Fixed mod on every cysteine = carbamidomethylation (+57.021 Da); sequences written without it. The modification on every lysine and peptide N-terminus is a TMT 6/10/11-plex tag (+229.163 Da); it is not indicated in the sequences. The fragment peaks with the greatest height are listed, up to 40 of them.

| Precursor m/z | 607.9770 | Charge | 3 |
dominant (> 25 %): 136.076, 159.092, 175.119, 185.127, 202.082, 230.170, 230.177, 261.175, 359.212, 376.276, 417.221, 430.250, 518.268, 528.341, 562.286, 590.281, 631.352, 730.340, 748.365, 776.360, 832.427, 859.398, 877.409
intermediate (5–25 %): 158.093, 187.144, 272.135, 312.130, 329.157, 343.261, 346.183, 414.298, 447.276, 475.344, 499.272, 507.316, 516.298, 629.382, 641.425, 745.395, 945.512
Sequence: EACWTISNITAGNR
P(correct): 99%
Alternatives: none found
Modified residues: only the fixed ones | Chemical formula: C74[13C]4H125N22[15N]O25S | Precursor mass error: +2.7 ppm | Intensity explained: 65% | Bond coverage: 12 of 13 | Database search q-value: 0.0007 | Observed mass: 1820.909 Da | Residues the ladder does not order: G12-N13
Ions assigned: 590.281 b3 | 518.268 y5 | 159.092 imm. W | 832.427 y8 | 859.398 b5-18 | 230.170 cleaved tag | 430.250 b2 | 776.360 b4 | 359.212 b1 | 175.119 y1 | 562.286 a3 | 877.409 b5 | 748.365 a4 | 417.221 y4 | 631.352 y6 | 202.082 internal SN | 745.395 y7 | 346.183 y3 | 945.512 y9 | 158.093 y1-17 | 272.135 y2-17 | 329.157 y3-17

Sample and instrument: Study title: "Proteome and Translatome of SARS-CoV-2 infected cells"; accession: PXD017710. Sample source (organism): Homo sapiens. Sample conditions: run type: fraction series; material: cells; fraction: 5. Digestion: trypsin. Recorded with HCD fragmentation (instrument: Q Exactive HF).